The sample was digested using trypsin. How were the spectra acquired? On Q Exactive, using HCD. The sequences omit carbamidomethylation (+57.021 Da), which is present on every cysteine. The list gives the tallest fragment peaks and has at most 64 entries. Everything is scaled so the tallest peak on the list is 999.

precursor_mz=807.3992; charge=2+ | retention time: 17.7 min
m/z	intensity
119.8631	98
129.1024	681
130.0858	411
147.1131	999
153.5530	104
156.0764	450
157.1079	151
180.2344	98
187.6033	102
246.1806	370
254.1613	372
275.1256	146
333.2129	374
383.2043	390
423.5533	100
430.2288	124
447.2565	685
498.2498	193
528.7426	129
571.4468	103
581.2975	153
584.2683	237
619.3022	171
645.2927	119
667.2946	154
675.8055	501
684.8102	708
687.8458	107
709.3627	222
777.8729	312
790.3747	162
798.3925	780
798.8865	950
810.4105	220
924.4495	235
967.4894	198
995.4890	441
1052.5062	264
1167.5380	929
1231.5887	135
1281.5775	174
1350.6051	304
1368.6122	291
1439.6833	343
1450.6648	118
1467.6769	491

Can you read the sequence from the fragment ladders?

The precursor sits at m/z 807.3992 with charge 2+, so the neutral mass is 1612.784 Da.

y fragments, read from the C-terminus, starting with one water and one proton (19.018):
y1 147.1131: +128.0953 = K
y2 246.1806: +99.0675 = V
y3 333.2129: +87.0323 = S
y4 447.2565: +114.0436 = N
y6 619.3022: +172.0457 = a gap, perhaps D + G
y ion 1231.5887: +612.2865 = a stretch that the mass alone does not identify
What remains between the final y ion and the whole peptide (MH+)? 382.20 = a stretch that the mass alone does not identify

b series, read from the N-terminus, starting from a proton (1.007):
b2 254.1613: +253.1540 = a gap, perhaps P + R
b3 383.2043: +129.0430 = E
b5 581.2975: +198.0932 = a gap, perhaps P + T
b6 709.3627: +128.0652 = Q
b7 810.4105: +101.0478 = T
b8 924.4495: +114.0390 = N
b9 995.4890: +71.0395 = A
b10 1052.5062: +57.0172 = G
b11 1167.5380: +115.0318 = D
b12 1281.5775: +114.0395 = N
b13 1368.6122: +87.0347 = S
b14 1467.6769: +99.0647 = V
Delta (MH+ - H2O - last b): 128.10 = K

The steps fix (253.1540 Da)E(198.0932 Da)QTNAGDNSVK, where a mass stands for residues that they leave open.

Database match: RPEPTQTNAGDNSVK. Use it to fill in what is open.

Gap 253.1540 -> RP (253.154)
Gap 198.0932 -> PT (198.100)
The peptide's calculated mass is 1612.781 Da.

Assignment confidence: secure, 99%
Peak annotations: y1-H2O at 129.10, y1-NH3 at 130.09, y1 at 147.11, y2 at 246.18, b2 at 254.16, y3 at 333.21, b3 at 383.20, y4-NH3 at 430.23, y4 at 447.26, b9²⁺ at 498.25, b5 at 581.30, b11²⁺ at 584.27, y6 at 619.30, b13-H2O²⁺ at 675.81, b13²⁺ at 684.81, b6 at 709.36, precursor-H2O²⁺ at 798.39, precursor-NH3²⁺ at 798.89, b7 at 810.41, b8 at 924.45, a9 at 967.49, b9 at 995.49, b10 at 1052.51, b11 at 1167.54, y12 at 1231.59, b12 at 1281.58, b13-H2O at 1350.61, b13 at 1368.61, y14-H2O at 1439.68, b14-NH3 at 1450.66, b14 at 1467.68